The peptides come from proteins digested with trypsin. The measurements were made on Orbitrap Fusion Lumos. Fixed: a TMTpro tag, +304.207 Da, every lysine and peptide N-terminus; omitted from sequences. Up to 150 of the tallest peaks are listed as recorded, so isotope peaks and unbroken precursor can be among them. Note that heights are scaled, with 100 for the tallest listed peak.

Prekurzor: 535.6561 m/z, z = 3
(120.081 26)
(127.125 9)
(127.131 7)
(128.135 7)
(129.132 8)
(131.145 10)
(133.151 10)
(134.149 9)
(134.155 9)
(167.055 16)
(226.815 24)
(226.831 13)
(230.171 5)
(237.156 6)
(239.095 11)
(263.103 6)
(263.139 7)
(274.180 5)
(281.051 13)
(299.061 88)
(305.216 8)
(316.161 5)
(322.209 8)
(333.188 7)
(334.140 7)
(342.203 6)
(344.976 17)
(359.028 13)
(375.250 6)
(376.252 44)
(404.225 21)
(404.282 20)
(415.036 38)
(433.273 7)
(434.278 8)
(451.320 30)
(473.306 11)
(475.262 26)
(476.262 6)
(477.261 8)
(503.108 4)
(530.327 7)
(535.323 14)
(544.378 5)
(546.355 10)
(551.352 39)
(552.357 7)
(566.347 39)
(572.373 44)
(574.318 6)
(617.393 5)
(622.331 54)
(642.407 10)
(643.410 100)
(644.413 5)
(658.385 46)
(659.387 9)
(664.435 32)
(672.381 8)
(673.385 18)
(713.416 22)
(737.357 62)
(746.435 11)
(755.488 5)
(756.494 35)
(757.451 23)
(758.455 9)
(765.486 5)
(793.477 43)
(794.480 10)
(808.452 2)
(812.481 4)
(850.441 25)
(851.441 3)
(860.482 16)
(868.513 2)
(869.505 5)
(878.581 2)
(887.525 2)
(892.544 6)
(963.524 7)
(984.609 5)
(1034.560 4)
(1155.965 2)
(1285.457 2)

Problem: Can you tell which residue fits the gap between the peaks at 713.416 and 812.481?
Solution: A residue mass of 99.068, that of valine (V), matches the observed gap of 99.065.

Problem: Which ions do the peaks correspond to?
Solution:
451.32: y1 +K
566.35: y2 +D
713.42: y3 +F
812.48: y4 +V
404.28: b1 +V
551.35: b2 +F
664.44: b3 +I
793.48: b4 +E
892.54: b5 +V
765.49: a4
342.20: internal IEV
120.08: imm. F
305.22: whole tag
127.13: reporter
127.13: reporter
128.14: reporter
129.13: reporter
131.15: reporter
133.15: reporter
134.15: reporter
134.16: reporter
552.36: b2 13C
794.48: b4 13C

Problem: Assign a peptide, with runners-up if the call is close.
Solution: VFIEVFDK [secure, 99%]

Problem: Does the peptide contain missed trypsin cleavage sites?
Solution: There are none.

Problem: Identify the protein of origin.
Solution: GMP synthase [glutamine-hydrolyzing] (guaA, Q6MLD2), residues 296 to 303.

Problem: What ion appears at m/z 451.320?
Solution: m/z 451.320 is due to y1, that is, the last residue (K), charge 1+.

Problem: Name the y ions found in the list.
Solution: y1, y2, y3 and y4.